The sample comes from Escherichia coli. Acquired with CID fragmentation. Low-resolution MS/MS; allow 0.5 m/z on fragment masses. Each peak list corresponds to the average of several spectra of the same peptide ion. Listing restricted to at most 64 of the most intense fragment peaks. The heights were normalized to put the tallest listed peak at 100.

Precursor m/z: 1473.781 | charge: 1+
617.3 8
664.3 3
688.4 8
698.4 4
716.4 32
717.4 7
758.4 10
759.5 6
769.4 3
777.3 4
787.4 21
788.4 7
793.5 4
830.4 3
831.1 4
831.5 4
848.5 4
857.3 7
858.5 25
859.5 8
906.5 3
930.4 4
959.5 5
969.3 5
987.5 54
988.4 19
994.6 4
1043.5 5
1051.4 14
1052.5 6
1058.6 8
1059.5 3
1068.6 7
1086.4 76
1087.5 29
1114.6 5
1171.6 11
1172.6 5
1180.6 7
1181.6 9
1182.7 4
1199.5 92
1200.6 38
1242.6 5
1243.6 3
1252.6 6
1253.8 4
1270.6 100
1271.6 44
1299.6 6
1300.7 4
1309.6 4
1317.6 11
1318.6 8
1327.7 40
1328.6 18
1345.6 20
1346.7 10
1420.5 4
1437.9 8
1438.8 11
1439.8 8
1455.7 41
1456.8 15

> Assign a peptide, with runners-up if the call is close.
GVHEGHVAAEVIAGK
Certainty: 99%
Alternative assignments: none in contention

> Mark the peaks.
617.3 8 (b6)
664.3 3 (unassigned)
688.4 8 (a7)
698.4 4 (unassigned)
716.4 32 (b7)
717.4 7 (b7 isotope)
758.4 10 (y8)
759.5 6 (unassigned)
769.4 3 (unassigned)
777.3 4 (unassigned)
787.4 21 (b8)
788.4 7 (b8 isotope)
793.5 4 (unassigned)
830.4 3 (unassigned)
831.1 4 (unassigned)
831.5 4 (unassigned)
848.5 4 (unassigned)
857.3 7 (unassigned)
858.5 25 (b9)
859.5 8 (b9 isotope)
906.5 3 (unassigned)
930.4 4 (unassigned)
959.5 5 (unassigned)
969.3 5 (unassigned)
987.5 54 (b10)
988.4 19 (b10 isotope)
994.6 4 (unassigned)
1043.5 5 (unassigned)
1051.4 14 (y11)
1052.5 6 (y11 isotope)
1058.6 8 (a11)
1059.5 3 (unassigned)
1068.6 7 (unassigned)
1086.4 76 (b11)
1087.5 29 (b11 isotope)
1114.6 5 (unassigned)
1171.6 11 (a12)
1172.6 5 (unassigned)
1180.6 7 (unassigned)
1181.6 9 (b12-H2O)
1182.7 4 (b12-H2O isotope)
1199.5 92 (b12)
1200.6 38 (b12 isotope)
1242.6 5 (unassigned)
1243.6 3 (unassigned)
1252.6 6 (unassigned)
1253.8 4 (unassigned)
1270.6 100 (b13)
1271.6 44 (b13 isotope)
1299.6 6 (unassigned)
1300.7 4 (unassigned)
1309.6 4 (unassigned)
1317.6 11 (y13)
1318.6 8 (y13 isotope)
1327.7 40 (b14)
1328.6 18 (b14 isotope)
1345.6 20 (unassigned)
1346.7 10 (unassigned)
1420.5 4 (unassigned)
1437.9 8 (unassigned)
1438.8 11 (unassigned)
1439.8 8 (unassigned)
1455.7 41 (prec-H2O)
1456.8 15 (unassigned)

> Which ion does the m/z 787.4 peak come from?
Peak at m/z 787.4, assigned b8: the first 8 residues (GVHEGHVA), charge 1+.

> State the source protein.
Dihydrolipoyl dehydrogenase (lpdA, P0A9P0), residues 324 to 338.